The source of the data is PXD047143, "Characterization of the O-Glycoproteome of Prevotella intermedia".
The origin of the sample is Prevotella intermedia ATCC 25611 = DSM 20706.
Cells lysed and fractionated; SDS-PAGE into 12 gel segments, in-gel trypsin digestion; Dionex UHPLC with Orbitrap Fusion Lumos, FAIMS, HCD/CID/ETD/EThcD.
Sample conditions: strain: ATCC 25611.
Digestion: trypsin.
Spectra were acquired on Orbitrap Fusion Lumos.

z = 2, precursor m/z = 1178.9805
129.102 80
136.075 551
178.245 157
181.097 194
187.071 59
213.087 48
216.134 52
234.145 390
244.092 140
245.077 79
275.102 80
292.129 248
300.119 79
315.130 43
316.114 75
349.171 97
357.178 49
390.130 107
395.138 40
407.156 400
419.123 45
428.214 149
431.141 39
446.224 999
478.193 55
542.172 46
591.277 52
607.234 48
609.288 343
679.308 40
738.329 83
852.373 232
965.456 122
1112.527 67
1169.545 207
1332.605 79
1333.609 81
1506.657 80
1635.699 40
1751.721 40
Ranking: {"YQDAEDEC[+71.0371]YGFINEYPDSK": "90%"}
PTMs: propionamide on C8
Elemental formula: C103H141N23O39S
Precursor neutral mass: 2355.946 Da
Order not fixed by the main ion series: Y1-Q2, S18-K19
Interpreted peaks:
mz,ion
129.10,y1-H2O
136.08,imm. Y
187.07,int. DA
213.09,int. PD
216.13,y2-H2O
234.15,y2
244.09,int. QD
245.08,int. ED
275.10,b2-NH3
292.13,b2
300.12,int. PDS
315.13,int. QDA
316.11,int. DAE
349.17,y3
357.18,int. INE
390.13,b3-NH3
395.14,int. C[+71.0371]YG
407.16,b3
419.12,int. DEC[+71.0371]
428.21,y4-H2O
431.14,int. DAED
446.22,y4
478.19,b4
591.28,y5-H2O
607.23,b5
609.29,y5
738.33,y6
852.37,y7
965.46,y8
1112.53,y9
1169.55,y10
1332.61,y11
1333.61,y11 M+1
1506.66,y12
1635.70,y13